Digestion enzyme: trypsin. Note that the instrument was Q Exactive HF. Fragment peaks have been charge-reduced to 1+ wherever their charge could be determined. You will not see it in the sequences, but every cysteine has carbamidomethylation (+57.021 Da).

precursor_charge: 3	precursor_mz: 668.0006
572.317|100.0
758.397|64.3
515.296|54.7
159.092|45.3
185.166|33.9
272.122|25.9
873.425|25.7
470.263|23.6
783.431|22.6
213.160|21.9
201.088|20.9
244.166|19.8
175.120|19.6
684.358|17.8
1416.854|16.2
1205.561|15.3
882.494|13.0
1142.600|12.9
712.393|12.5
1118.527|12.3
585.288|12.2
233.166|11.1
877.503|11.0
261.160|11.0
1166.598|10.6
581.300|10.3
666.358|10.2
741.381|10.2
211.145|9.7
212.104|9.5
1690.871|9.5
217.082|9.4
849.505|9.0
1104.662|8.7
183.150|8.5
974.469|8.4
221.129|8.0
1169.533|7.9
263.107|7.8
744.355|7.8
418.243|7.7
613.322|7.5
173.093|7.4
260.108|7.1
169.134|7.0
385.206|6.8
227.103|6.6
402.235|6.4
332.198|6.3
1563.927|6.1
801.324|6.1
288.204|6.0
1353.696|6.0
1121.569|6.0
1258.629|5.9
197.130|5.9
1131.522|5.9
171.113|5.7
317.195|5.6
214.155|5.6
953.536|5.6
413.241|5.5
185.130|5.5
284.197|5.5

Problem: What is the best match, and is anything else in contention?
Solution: LVAEAEALSGSTDWGPTAAR
Est. probability: 0.99

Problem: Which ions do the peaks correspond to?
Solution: 175.120 (y_1) | 317.195 (y_3) | 418.243 (y_4) | 515.296 (y_5) | 572.317 (y_6) | 758.397 (y_7) | 873.425 (y_8) | 974.469 (y_9) | 1118.527 (y_11) | 1205.561 (y_12) | 213.160 (b_2) | 284.197 (b_3) | 413.241 (b_4) | 613.322 (b_6) | 684.358 (b_7) | 185.166 (a_2) | 171.113 (int(VA)) | 173.093 (int(TA)) | 185.130 (int(AL)) | 201.088 (int(AE)) | 217.082 (int(TD)) | 159.092 (Imm-W)